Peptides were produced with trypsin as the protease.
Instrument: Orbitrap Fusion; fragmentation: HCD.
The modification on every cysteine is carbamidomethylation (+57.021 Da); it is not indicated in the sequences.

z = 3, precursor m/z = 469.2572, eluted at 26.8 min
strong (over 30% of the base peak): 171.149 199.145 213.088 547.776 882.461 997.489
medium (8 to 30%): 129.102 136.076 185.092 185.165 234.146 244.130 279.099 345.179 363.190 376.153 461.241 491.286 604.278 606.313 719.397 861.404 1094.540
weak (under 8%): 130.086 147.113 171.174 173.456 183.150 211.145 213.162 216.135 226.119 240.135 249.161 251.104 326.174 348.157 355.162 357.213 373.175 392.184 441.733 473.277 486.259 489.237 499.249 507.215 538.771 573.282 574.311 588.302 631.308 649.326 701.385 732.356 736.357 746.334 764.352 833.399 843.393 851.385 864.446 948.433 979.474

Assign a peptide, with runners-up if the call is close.
VVLPDYLDKESK
Match probability: 99%

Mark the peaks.
129.102,y1-H2O
130.086,y1-NH3
136.076,Imm-Y
147.113,y1
171.149,a2
183.150,int(LP-CO)
185.092,int(PD-CO)
185.165,int(VL-CO)
199.145,b2
211.145,int(LP)
213.088,int(PD)
213.162,int(VL)
216.135,y2-H2O
234.146,y2
244.130,int(DK)
251.104,int(DY-CO)
279.099,int(DY)
326.174,int(LPD)
345.179,y3-H2O
355.162,int(DKE-H2O)
357.213,int(LDK)
363.190,y3
373.175,int(DKE)
376.153,int(PDY)
392.184,int(DYL)
441.733,y7^2
473.277,y4-H2O
486.259,int(LDKE)
489.237,int(LPDY)
491.286,y4
499.249,y8^2
507.215,int(DYLD)
538.771,y9-H2O^2
547.776,y9^2
588.302,y5-H2O
606.313,y5
701.385,y6-H2O
719.397,y6
732.356,int(PDYLDK)
864.446,y7-H2O
882.461,y7
979.474,y8-H2O
997.489,y8
1094.540,y9

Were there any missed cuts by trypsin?
Missed sites: 1, after K9.

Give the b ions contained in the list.
b2.

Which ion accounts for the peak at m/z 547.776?
You are looking at y9^2 at m/z 547.776, which corresponds to the last 9 residues (PDYLDKESK), charge 2+.

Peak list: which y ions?
y1, y2, y3, y4, y5, y6, y7, y8 and y9.